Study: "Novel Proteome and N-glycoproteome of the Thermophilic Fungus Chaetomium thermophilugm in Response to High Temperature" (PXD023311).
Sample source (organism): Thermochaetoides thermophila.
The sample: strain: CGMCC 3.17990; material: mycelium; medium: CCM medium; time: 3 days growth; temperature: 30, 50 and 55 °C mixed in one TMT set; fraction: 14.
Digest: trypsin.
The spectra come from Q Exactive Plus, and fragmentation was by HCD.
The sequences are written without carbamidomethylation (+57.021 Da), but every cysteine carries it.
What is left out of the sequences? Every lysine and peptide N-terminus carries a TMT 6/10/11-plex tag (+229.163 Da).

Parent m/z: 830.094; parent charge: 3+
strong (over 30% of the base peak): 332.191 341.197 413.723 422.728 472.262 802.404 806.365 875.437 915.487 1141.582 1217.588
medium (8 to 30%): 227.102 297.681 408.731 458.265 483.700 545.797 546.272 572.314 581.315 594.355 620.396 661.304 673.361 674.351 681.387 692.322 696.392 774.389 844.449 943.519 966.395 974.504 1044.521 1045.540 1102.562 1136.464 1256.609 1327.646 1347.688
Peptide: LNHSYVFAADPEIETGATAPR, probability 0.99
Chemical formula: C108[13C]4H171N28[15N]O35
Theoretical neutral mass: 2487.2597 Da
Precursor neutral mass: 2487.260 Da
Labelled peaks:
| m/z | ion |
|---|---|
| 227.102 | int. PE |
| 297.681 | b_3(2+) |
| 332.191 | b_4-18(2+) |
| 341.197 | b_4(2+) |
| 413.723 | b_5-18(2+) |
| 422.728 | b_5(2+) |
| 472.262 | b_6(2+) |
| 545.797 | b_7(2+) |
| 572.314 | y_6 |
| 581.315 | b_8(2+) |
| 594.355 | b_3 |
| 673.361 | y_7 |
| 674.351 | b_10(2+) |
| 681.387 | b_4 |
| 802.404 | y_8 |
| 844.449 | b_5 |
| 915.487 | y_9 |
| 943.519 | b_6 |
| 1044.521 | y_10 |
| 1141.582 | y_11 |
| 1256.609 | y_12 |
| 1327.646 | y_13 |
| 1347.688 | b_10 |